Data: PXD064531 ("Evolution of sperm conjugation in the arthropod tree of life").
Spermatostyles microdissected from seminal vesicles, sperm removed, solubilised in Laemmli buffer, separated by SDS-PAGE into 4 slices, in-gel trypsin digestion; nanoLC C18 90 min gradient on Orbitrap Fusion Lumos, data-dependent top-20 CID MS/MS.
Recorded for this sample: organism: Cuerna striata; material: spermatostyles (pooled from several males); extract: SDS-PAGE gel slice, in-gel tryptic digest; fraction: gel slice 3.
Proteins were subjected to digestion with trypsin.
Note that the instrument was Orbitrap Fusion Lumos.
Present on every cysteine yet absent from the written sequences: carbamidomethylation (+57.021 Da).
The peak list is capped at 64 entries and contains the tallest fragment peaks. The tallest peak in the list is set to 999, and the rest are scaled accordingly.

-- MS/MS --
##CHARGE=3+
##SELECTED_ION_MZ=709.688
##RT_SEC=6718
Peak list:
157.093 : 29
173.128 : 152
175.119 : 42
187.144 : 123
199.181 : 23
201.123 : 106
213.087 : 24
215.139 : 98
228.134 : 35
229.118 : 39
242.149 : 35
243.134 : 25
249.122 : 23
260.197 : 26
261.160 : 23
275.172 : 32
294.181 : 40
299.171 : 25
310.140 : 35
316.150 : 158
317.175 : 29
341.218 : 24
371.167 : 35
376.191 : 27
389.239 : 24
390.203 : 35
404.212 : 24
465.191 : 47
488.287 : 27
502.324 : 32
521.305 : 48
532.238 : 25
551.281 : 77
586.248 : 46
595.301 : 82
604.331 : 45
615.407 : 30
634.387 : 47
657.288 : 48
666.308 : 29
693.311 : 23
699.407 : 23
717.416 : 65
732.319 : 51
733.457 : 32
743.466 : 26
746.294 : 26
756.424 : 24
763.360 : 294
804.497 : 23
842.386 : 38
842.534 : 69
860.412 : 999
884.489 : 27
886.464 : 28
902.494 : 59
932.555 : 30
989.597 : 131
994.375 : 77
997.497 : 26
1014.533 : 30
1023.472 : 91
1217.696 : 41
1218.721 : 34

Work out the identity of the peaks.
187.14 = a2 | 213.09 = int(PD) | 215.14 = b2 | 243.13 = int(IE) | 261.16 = int(FL) | 275.17 = y3 | 299.17 = int(LGQ) | 310.14 = int(PPD) | 390.20 = int(IEF) | 404.21 = y4 | 551.28 = y5 | 586.25 = int(PPDFE) | 604.33 = b5 | 657.29 = int(PPDFEA) | 666.31 = y6 | 699.41 = b6-H2O | 717.42 = b6 | 756.42 = b7-H2O | 763.36 = y7 | 860.41 = y8 | 884.49 = b8-H2O | 902.49 = b8 | 1023.47 = y9

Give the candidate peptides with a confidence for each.
- TLIEFLGQMAYPPDFEAGK | 99%
Probably mixed in: SLDLFVQLIEIK/2 at m/z 709.42, with 201.12 = b2 | 260.20 = y2 | 316.15 = b3 | 389.24 = y3 | 502.32 = y4 | 615.41 = y5 | 743.47 = y6 | 842.53 = y7 | 989.60 = y8